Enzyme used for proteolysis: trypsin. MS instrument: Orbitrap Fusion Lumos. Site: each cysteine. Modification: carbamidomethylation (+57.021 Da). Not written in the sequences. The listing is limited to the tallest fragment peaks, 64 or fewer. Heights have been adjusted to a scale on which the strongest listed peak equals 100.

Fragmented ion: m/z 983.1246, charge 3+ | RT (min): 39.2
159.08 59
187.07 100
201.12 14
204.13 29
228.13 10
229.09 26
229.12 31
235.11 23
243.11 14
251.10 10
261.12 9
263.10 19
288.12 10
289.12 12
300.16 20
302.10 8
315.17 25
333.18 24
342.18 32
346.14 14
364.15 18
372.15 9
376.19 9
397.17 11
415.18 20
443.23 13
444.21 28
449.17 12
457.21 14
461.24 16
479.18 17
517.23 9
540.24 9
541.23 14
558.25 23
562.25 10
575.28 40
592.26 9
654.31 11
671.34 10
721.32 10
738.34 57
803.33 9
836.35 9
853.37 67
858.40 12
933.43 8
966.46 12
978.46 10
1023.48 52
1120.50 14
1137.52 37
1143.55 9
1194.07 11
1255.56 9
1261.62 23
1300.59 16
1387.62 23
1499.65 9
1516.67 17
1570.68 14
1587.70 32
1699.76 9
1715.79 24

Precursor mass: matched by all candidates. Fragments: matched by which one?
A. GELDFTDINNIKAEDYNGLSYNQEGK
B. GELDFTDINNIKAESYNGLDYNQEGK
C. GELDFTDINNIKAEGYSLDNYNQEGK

Best fit: B
Ion types: b and y; matched: 14 for A, 19 for B and 14 for C.

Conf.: 0.99
Ions assigned:
159.08 a2
187.07 b2
201.12 internal LD-28
204.13 y2
228.13 internal IN
229.09 internal NN
229.12 internal LD
235.11 internal DF-28
243.11 internal NQ
251.10 internal SY
263.10 internal DF
288.12 internal AES
300.16 b3
315.17 y3-18
333.18 y3
342.18 internal INN
346.14 internal DFT-18
364.15 internal DFT
372.15 internal NQE
376.19 internal LDF
397.17 b4-18
415.18 b4
443.23 y4-18
444.21 y4-17
457.21 internal DINN
461.24 y4
479.18 internal DFTD
558.25 y5-17
562.25 b5
575.28 y5
721.32 y6-17
738.34 y6
836.35 y7-17
853.37 y7
858.40 y15(2+)
966.46 y8
1023.48 y9
1120.50 y10-17
1137.52 y10
1300.59 y11
1387.62 y12
1516.67 y13
1570.68 y14-17
1587.70 y14
1715.79 y15